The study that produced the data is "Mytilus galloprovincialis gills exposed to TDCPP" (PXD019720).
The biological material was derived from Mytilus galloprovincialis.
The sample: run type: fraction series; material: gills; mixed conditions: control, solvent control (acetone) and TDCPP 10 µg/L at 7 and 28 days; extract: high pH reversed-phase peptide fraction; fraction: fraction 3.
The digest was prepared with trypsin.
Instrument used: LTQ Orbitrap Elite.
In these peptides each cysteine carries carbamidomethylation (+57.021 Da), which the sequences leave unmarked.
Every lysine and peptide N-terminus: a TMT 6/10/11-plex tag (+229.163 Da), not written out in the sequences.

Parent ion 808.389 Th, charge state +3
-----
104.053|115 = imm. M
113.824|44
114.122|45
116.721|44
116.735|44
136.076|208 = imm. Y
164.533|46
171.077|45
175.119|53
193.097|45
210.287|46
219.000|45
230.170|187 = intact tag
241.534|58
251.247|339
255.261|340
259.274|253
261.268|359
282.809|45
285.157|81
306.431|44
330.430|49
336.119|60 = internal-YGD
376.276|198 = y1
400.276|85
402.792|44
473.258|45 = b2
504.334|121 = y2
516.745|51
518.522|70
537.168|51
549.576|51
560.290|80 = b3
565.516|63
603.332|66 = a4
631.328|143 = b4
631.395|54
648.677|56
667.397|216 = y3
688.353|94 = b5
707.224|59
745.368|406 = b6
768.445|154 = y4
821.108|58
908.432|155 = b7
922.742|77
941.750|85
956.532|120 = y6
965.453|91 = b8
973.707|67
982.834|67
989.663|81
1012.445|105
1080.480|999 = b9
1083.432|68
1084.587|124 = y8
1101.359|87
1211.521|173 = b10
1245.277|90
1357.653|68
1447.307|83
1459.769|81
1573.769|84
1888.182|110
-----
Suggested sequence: DQSAGGYGDMQGASTTYQK [firm, 99%]
Elemental formula: C96[13C]8H161N25[15N]2O37S
Intensity explained: 50%
Bond coverage: 15 of 18
Taxon: Mytilus galloprovincialis
Neutral mass: 2422.145 Da